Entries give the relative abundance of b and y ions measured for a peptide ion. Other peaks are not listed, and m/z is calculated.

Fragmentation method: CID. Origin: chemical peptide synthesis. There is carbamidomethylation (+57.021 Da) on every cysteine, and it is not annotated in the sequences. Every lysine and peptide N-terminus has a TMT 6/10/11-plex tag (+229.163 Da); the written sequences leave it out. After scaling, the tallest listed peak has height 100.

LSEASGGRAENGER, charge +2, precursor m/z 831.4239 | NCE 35
343.254, 13 [b1];
361.183, 3 [y3];
430.286, 8 [b2];
475.226, 38 [y4];
494.275, 3 [b8++];
516.745, 2 [y10++];
529.793, 3 [b9++];
552.263, 13 [y11++];
559.329, 32 [b3];
594.315, 8 [b10++];
604.269, 5 [y5];
616.784, 3 [y12++];
630.366, 13 [b4];
651.336, 11 [b11++];
660.300, 5 [y13++];
675.306, 22 [y6];
679.847, 10 [b12++];
717.398, 13 [b5];
744.368, 100 [b13++];
774.419, 8 [b6];
945.450, 11 [y9];
987.542, 11 [b8];
1032.482, 5 [y10];
1058.579, 5 [b9];
1103.519, 16 [y11];
1187.622, 40 [b10];
1301.665, 8 [b11];
1319.594, 3 [y13];
1358.686, 3 [b12];
1487.729, 43 [b13]

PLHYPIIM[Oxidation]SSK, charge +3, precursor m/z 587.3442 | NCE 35
275.674, 2 [y3++];
289.187, 11 [b3++];
349.191, 6 [y4++];
370.718, 30 [b4++];
376.276, 20 [y1];
405.733, 19 [y5++];
419.245, 28 [b5++];
440.307, 8 [b2];
462.275, 19 [y6++];
463.308, 31 [y2];
475.787, 68 [b6++];
510.802, 100 [y7++];
532.329, 67 [b7++];
550.340, 75 [y3];
577.366, 37 [b3];
605.846, 55 [b8++];
649.362, 13 [b9++];
660.863, 1 [y9++];
692.878, 4 [b10++];
697.375, 55 [y4];
740.429, 96 [b4];
810.459, 38 [y5];
923.543, 6 [y6];
950.566, 14 [b6];
1020.596, 7 [y7];
1063.650, 5 [b7]

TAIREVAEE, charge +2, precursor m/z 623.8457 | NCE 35
277.103, 1 [y2];
331.218, 5 [b1];
336.224, 8 [b4++];
348.140, 1 [y3];
400.745, 16 [b5++];
402.255, 8 [b2];
450.279, 8 [b6++];
485.798, 15 [b7++];
515.339, 14 [b3];
550.319, 100 [b8++];
576.251, 8 [y5];
671.440, 2 [b4];
732.352, 4 [y6];
800.483, 1 [b5];
845.436, 5 [y7];
899.551, 4 [b6];
916.473, 12 [y8];
970.588, 5 [b7];
1099.631, 2 [b8]

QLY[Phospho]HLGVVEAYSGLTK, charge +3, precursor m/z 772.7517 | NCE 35
358.229, 1 [b1];
376.276, 27 [y1];
426.204, 5 [b4++];
471.313, 2 [b2];
477.323, 38 [y2];
482.746, 6 [b5++];
511.257, 10 [b6++];
560.791, 27 [b7++];
590.407, 14 [y3];
598.840, 2 [y9++];
610.326, 21 [b8++];
647.429, 43 [y4];
648.374, 11 [y10++];
674.847, 41 [b9++];
676.885, 2 [y11++];
710.365, 100 [b10++];
714.343, 5 [b3];
733.427, 11 [y12++];
734.461, 51 [y5];
791.897, 42 [b11++];
801.956, 2 [y13++];
835.413, 25 [b12++];
851.401, 6 [b4];
863.924, 20 [b13++];
897.524, 30 [y6];
920.466, 58 [b14++];
964.485, 4 [b5];
968.561, 13 [y7];
970.990, 12 [b15++];
980.013, 1 [y15++];
1021.507, 2 [b6];
1097.604, 14 [y8];
1120.575, 4 [b7];
1196.672, 6 [y9];
1219.644, 3 [b8];
1295.741, 1 [y10];
1348.686, 1 [b9];
1352.762, 2 [y11]